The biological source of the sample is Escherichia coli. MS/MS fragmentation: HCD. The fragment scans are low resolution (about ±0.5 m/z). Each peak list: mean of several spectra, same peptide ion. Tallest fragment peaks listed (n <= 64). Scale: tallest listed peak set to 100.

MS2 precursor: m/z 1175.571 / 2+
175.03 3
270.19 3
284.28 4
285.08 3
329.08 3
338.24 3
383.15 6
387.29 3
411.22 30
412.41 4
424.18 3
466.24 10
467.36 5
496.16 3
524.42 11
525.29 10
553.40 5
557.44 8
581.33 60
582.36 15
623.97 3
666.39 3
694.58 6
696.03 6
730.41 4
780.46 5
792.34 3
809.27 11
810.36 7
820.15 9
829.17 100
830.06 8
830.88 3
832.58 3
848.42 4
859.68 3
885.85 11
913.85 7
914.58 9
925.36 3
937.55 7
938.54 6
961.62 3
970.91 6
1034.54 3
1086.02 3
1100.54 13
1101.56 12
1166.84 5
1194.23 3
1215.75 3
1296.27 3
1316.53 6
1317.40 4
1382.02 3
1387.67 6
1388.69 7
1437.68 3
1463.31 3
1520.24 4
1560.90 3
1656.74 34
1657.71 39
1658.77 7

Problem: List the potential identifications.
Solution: Q(-17.03)WILGLPGDATDYKLDDQYR 99%

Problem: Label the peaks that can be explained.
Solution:
- 175.03: y1
- 270.19: a2
- 338.24: y2
- 383.15: a3
- 411.22: b3
- 412.41: b3+i
- 466.24: y3
- 496.16: a4
- 524.42: b4
- 553.40: a5
- 581.33: y4 or b5
- 666.39: a6
- 780.46: y13^2
- 792.34: y6-17
- 809.27: y6
- 810.36: y6+i
- 820.15: y14-18^2
- 829.17: y14^2
- 848.42: b8
- 885.85: y15^2 or b16^2
- 913.85: y16^2
- 937.55: y7
- 1034.54: b10
- 1100.54: y8
- 1215.75: y9
- 1316.53: y10
- 1317.40: y10+i
- 1387.67: y11
- 1656.74: y14
- 1657.71: y14+i

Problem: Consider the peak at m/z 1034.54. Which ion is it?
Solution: The peak at m/z 1034.54 belongs to b10, i.e. the first 10 residues (QWILGLPGDA), charge 1+.

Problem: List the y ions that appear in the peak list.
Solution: y1, y2, y3, y6, y7, y8, y9, y10, y11, y13, y14 and y16.

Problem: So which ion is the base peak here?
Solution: The m/z 829.17 peak is y14^2, meaning the last 14 residues (PGDATDYKLDDQYR), charge 2+.